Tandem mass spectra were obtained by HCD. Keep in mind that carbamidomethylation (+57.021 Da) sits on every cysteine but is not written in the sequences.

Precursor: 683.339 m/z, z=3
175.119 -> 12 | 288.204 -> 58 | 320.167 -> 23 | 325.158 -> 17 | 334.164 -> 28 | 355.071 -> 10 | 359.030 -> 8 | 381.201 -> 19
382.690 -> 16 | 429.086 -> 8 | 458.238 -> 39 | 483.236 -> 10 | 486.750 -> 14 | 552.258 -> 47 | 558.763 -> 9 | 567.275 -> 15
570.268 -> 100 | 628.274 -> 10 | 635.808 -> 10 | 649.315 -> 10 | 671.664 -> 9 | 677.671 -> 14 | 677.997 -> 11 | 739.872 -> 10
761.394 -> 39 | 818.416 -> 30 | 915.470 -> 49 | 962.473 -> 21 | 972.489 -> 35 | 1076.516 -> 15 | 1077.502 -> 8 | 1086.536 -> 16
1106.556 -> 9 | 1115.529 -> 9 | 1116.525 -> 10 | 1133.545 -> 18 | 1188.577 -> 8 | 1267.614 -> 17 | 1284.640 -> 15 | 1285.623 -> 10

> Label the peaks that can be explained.
175.119	y1 +R
288.204	y2 +L
761.394	y6
381.201	y6^2
818.416	y7 +G
915.470	y8 +P
458.238	y8^2
972.489	y9 +G
486.750	y9^2
1086.536	y10 +N
1284.640	y12 +PT
739.872	y14^2 +PP
483.236	b3 +RYY
570.268	b4 +S
334.164	b5^2 +P
382.690	b6^2 +P
962.473	b8 +PT
1076.516	b9 +N
1133.545	b10 +G
567.275	b10^2
1267.614	y12-NH3
552.258	b4-H2O
649.315	b5-H2O
325.158	b5-H2O^2
1115.529	b10-H2O
558.763	b10-NH3^2
628.274	internal PGPNFD
1116.525	b10-H2O+i

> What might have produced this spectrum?
* RYYSPPPTNGPGPNFDLR (99%)

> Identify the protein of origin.
Decapping and exoribonuclease protein (DXO, O77932), residues 68 to 85.

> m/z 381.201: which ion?
For m/z 381.201, the assignment is y6^2: the last 6 residues (PNFDLR), charge 2+.

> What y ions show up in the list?
y1, y2, y6, y7, y8, y9, y10, y12 and y14.

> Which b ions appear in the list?
b3, b4, b5, b6, b8, b9 and b10.